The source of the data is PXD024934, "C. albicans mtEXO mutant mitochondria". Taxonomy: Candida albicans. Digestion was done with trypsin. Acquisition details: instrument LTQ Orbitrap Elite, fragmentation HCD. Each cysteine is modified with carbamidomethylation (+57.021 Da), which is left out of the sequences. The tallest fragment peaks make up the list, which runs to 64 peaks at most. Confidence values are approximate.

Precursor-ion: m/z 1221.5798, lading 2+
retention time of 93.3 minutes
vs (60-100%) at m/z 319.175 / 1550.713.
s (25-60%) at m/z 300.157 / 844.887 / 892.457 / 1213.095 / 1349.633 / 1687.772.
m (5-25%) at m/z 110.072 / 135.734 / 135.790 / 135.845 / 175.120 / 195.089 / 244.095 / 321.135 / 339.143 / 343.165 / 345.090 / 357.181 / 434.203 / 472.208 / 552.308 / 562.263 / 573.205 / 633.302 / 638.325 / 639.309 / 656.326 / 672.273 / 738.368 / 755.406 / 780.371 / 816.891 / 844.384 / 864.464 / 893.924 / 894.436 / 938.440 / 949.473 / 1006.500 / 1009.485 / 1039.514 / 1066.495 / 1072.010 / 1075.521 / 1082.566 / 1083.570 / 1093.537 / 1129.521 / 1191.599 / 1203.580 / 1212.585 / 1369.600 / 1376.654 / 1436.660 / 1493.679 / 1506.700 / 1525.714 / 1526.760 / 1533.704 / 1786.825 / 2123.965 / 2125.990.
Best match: LADLNEVHGGSPWGAGTFAGADGSR
Chance of being right: 0.99
Lower-ranked matches: none close
Mods: none | Monoisotopic mass: 2441.1360 Da | Error: +3.7 ppm | Backbone bonds with an ion: 17 of 24 | Source protein: NAD(P)H quinone oxidoreductase PST2 (PST2, Q59Y37) | Position in protein: 151-175 | Species: Candida albicans
Labelled peaks: [(175.120, "y(1)"), (319.175, "y(3)"), (434.203, "y(4)"), (562.263, "y(6)"), (633.302, "y(7)"), (780.371, "y(8)"), (938.440, "y(10)"), (1009.485, "y(11)"), (1066.495, "y(12)"), (1349.633, "y(14)"), (1436.660, "y(15)"), (1493.679, "y(16)"), (1550.713, "y(17)"), (1687.772, "y(18)"), (844.384, "y(18)²⁺"), (1786.825, "y(19)"), (893.924, "y(19)²⁺"), (1072.010, "y(22)²⁺"), (1129.521, "y(23)²⁺"), (300.157, "b(3)"), (656.326, "b(6)"), (755.406, "b(7)"), (892.457, "b(8)"), (949.473, "b(9)"), (1006.500, "b(10)"), (1093.537, "b(11)"), (1376.654, "b(13)"), (2123.965, "b(22)"), (1533.704, "y(17)-NH3"), (2125.990, "y(22)-NH3"), (638.325, "b(6)-H2O"), (639.309, "b(6)-NH3"), (738.368, "b(7)-NH3"), (1075.521, "b(11)-H2O"), (864.464, "a(8)"), (1212.585, "prec-H2O²⁺"), (195.089, "internal HG"), (244.095, "internal NE"), (339.143, "internal HGGS"), (343.165, "internal DLN"), (357.181, "internal LNE"), (472.208, "internal DLNE"), (110.072, "imm H"), (844.887, "y(18)²⁺+i"), (1213.095, "prec-H2O²⁺+i")]